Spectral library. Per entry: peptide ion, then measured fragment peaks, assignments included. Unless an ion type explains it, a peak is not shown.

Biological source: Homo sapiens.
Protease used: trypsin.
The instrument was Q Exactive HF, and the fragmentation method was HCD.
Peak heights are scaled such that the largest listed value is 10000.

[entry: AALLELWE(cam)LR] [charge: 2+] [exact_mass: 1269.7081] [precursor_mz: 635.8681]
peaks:
102.06 <2763> imm. E
115.09 <1930> a2
143.08 <2273> b2
159.09 <1862> imm. W
175.12 <10000> y1
256.17 <5000> b3
288.21 <1604> y2
474.27 <2207> y3
660.35 <6302> y4
773.44 <6308> y5
902.48 <9272> y6
1015.56 <4807> y7
Certainty: strong, 90%